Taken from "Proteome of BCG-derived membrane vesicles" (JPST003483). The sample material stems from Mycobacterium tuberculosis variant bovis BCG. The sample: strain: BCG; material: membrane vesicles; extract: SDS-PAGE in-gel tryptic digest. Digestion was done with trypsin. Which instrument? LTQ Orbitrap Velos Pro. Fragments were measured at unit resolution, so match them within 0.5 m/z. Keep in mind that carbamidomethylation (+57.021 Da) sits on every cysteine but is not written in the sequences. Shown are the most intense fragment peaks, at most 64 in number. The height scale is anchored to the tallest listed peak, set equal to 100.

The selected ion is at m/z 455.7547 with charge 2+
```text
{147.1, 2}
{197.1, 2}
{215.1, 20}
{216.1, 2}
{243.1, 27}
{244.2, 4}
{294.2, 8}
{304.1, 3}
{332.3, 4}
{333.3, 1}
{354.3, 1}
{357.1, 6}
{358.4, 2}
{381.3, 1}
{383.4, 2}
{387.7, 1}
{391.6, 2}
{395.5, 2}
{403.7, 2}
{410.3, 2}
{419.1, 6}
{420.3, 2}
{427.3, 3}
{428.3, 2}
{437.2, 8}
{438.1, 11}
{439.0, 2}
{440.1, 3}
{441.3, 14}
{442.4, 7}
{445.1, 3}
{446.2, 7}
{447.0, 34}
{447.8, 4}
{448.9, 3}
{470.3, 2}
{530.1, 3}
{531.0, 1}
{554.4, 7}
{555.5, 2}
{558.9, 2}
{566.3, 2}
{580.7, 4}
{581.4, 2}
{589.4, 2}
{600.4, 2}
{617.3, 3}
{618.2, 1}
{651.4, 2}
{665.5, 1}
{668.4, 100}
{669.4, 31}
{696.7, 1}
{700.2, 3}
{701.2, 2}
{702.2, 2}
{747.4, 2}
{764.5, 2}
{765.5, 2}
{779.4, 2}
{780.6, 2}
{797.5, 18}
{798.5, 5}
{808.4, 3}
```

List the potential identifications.
LENLFFK (confidence 99%)

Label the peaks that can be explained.
294.2 -> y2; 441.3 -> y3; 554.4 -> y4; 668.4 -> y5; 797.5 -> y6; 243.1 -> b2; 357.1 -> b3; 617.3 -> b5; 764.5 -> b6; 747.4 -> b6-NH3; 215.1 -> a2; 447.0 -> precursor-H2O(2+); 555.5 -> y4 M+1; 618.2 -> b5 M+1; 669.4 -> y5 M+1; 798.5 -> y6 M+1

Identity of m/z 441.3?
mz=441.3; ion=y3; description=the last 3 residues (FFK), charge 1+

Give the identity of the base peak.
The signal at m/z 668.4 corresponds to y5, namely the last 5 residues (NLFFK), charge 1+.

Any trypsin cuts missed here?
Missed cleavages: none.